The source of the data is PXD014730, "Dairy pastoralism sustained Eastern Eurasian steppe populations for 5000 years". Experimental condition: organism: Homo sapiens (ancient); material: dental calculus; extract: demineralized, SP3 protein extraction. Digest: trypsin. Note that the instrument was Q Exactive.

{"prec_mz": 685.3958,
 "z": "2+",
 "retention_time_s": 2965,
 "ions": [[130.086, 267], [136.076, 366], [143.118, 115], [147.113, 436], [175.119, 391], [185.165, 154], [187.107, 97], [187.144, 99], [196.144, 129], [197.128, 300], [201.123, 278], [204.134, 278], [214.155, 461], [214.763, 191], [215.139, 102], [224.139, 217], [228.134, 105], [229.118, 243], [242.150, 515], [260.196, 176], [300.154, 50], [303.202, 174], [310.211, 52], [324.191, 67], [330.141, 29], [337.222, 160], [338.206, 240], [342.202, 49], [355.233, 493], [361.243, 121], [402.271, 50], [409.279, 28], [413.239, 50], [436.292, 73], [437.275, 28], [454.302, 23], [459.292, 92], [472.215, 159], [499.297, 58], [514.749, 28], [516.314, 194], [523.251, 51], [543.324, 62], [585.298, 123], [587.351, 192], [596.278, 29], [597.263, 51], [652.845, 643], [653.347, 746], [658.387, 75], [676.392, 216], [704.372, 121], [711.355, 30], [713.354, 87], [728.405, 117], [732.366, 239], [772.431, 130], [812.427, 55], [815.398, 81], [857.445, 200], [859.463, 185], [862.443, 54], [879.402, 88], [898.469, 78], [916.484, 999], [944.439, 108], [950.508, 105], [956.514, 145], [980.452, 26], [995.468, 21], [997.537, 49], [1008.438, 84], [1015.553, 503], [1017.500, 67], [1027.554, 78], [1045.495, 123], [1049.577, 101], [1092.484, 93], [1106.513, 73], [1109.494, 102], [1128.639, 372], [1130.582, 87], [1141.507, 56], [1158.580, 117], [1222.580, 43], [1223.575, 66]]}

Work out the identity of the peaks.
y1 +K = 147.113; y2 +G = 204.134; y3 +V = 303.202; y4 +V = 402.271; y5 +G = 459.292; y6 +G = 516.314; y10 = 859.463; y11 +G = 916.484; y12 +V = 1015.553; y13 +L = 1128.639; b2 +QL = 242.150; b3 +L = 355.233; b4 +V = 454.302; y1-NH3 = 130.086; y2-NH3 = 187.107; y11-H2O = 898.469; y12-H2O = 997.537; b2-H2O = 224.139; b3-H2O = 337.222; b3-NH3 = 338.206; b4-H2O = 436.292; b4-NH3 = 437.275; b11-H2O = 950.508; b12-H2O = 1049.577; a2 = 214.155; precursor-H2O^2+ = 676.392; internal VGA = 228.134; internal NASG = 330.141

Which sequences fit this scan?
  QLLVGANASGGVVGK: very high

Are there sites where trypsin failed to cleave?
None present.